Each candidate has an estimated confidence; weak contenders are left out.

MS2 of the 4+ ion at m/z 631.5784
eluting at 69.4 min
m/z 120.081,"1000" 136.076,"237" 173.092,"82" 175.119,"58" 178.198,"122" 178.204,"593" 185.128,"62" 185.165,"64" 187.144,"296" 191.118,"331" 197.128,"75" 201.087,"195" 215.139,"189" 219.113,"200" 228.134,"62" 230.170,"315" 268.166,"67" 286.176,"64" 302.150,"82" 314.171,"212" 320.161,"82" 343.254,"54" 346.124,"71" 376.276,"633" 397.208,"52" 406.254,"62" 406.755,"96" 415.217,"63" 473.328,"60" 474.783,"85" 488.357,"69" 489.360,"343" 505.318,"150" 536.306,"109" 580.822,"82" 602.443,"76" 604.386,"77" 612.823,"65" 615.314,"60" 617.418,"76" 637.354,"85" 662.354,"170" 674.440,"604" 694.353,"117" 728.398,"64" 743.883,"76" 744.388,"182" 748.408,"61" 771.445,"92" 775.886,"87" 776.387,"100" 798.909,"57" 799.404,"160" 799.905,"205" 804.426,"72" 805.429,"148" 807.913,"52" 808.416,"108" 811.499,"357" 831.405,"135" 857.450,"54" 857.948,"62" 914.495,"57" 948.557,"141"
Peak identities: 376.28 (y(1)), 489.36 (y(2)), 617.42 (y(3)), 674.44 (y(4)), 811.50 (y(5)), 406.25 (y(5)++), 948.56 (y(6)), 474.78 (y(6)++), 612.82 (y(8)++), 694.35 (y(9)++), 775.89 (y(10)++), 219.11 (b(2)), 320.16 (b(3)), 580.82 (y(8)-CH4SO++), 662.35 (y(9)-CH4SO++), 743.88 (y(10)-CH4SO++), 831.41 (y(11)-NH3++), 302.15 (b(3)-H2O), 615.31 (b(6)-H2O), 728.40 (b(7)-H2O), 191.12 (a(2)), 173.09 (int. AT), 185.13 (int. LA), 187.14 (int. TL-CO), 197.13 (int. TL-H2O), 201.09 (int. AE), 215.14 (int. TL), 228.13 (int. VQ), 268.17 (int. ATL-H2O), 286.18 (int. ATL), 314.17 (int. LAE), 415.22 (int. TLAE), 120.08 (immonium F), 136.08 (immonium Y), 230.17 (whole tag), 776.39 (y(10)++ isotope)
Best hit: FATLAELVQYYM[Oxidation]EHHGQLK[TMT6plex]
Certainty: 0.99
Competing matches: -
Modified residues: oxidation on M12 and a TMT 6/10/11-plex tag on K19 | Molecular formula: C113[13C]4H176N27[15N]O32S | Precursor mass error: +0.6 ppm | Residues the ladder does not order: F1-A2, L4-Q9, M12-E13

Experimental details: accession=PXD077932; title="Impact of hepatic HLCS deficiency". Sample origin: Mus musculus. Recorded for this sample: run type: fraction series; material: liver; genotype: Hlcs floxed; time: 24 h fasted; tmt mix: eGFP-injected control and iCre-injected Hlcs liver knockout; fraction: 11. The protein sample was treated with trypsin for digestion. Precursors were fragmented using HCD; instrument: Orbitrap Fusion Lumos.